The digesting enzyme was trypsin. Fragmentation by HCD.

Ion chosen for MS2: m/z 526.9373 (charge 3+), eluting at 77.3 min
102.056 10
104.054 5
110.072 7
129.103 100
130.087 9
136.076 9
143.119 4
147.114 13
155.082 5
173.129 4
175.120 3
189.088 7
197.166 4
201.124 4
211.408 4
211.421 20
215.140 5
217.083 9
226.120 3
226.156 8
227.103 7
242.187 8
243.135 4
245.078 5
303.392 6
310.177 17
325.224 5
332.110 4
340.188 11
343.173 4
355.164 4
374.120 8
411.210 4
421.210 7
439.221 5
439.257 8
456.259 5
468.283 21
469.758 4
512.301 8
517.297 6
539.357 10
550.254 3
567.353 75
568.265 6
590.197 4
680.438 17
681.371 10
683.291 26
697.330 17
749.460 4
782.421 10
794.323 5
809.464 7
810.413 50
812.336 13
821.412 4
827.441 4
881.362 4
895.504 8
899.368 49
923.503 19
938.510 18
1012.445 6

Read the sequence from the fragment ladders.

The neutral mass of the precursor (m/z 526.9373, 3+) is 1577.790 Da.

The y series goes from the C-terminus, and its starting value is water plus a proton (19.018):
y1 147.114: +128.096 = K
y2 310.177: +163.063 = Y
y3 439.221: +129.044 = E
y4 568.265: +129.044 = E
y5 683.291: +115.026 = D
y6 812.336: +129.045 = E
y7 899.368: +87.032 = S
y8 1012.445: +113.077 = L/I
Last y -> MH+ (whole peptide): 566.35 = residues left unassigned

b ions: N-terminus first, starting mass one proton (1.007):
b2 226.156: +225.149 = possibly K + P
b4 468.283: +242.127 = possibly E + L/I, or K + N
b5 567.353: +99.070 = V
b6 680.438: +113.085 = L/I

These singly charged ions give only part of the sequence: (225.149 Da)(242.127 Da)VLSEDEEYK. Any L could be I.

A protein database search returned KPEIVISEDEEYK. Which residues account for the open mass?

KP accounts for the 225.149 gap (calc. 225.148).
EI accounts for the 242.127 gap (calc. 242.127).
The whole peptide comes to 1577.782 Da, against 1577.790 measured.

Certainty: very strong, 99%
Fragment assignments: Imm-E (102.056), y1-18 (129.103), y1-17 (130.087), Imm-Y (136.076), y1 (147.114), b2 (226.156), y2 (310.177), int(SED) (332.110), int(PEI) (340.188), int(EDE) (374.120), y3-18 (421.210), y3 (439.221), int(PEIV) (439.257), b4 (468.283), a5 (539.357), y4-18 (550.254), b5 (567.353), y4 (568.265), b6 (680.438), y5 (683.291), b7-18 (749.460), y6-18 (794.323), y6 (812.336), y7-18 (881.362), y7 (899.368), y8 (1012.445)